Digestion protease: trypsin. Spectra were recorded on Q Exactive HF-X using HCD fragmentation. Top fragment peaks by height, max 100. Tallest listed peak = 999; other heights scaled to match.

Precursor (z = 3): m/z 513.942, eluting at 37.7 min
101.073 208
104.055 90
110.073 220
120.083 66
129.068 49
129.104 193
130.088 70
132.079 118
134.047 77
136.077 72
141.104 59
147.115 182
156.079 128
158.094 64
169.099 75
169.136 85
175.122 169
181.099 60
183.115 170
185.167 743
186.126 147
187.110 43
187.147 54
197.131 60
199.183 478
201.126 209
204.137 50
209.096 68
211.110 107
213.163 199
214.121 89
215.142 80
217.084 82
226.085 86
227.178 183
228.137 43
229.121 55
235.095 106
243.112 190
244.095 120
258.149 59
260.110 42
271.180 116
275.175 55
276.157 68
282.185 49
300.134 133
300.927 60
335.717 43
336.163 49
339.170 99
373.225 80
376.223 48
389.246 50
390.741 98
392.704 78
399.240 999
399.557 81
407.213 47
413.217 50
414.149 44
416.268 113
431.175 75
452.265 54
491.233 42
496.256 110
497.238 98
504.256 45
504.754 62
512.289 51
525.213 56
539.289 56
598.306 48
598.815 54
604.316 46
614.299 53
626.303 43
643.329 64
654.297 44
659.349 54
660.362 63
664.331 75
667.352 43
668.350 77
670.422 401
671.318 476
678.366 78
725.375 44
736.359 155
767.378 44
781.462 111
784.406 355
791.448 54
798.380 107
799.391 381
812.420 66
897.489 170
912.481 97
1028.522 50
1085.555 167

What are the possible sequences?
LVNQGMILGSNHEK (prob. 99%)

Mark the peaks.
y1: 147.115
y2: 276.157
y3: 413.217
y5: 614.299
y6: 671.318
y6^2+: 336.163
y7: 784.406
y7^2+: 392.704
y8: 897.489
y9: 1028.522
y10: 1085.555
y12^2+: 664.331
b2: 213.163
b5: 512.289
b6: 643.329
y1-H2O: 129.104
y1-NH3: 130.088
y2-H2O: 258.149
y6-NH3: 654.297
y7-NH3: 767.378
y11-H2O^2+: 598.306
b6-NH3: 626.303
a2: 185.167
int(NQG): 300.134
int(NQGM): 431.175
imm. Q: 101.073
imm. M: 104.055
imm. H: 110.073
Probably co-isolated: IIMQYTGAK (2+, m/z 512.79): b2 227.178, y3 275.175, y4 376.223, y5 539.289, y6 667.352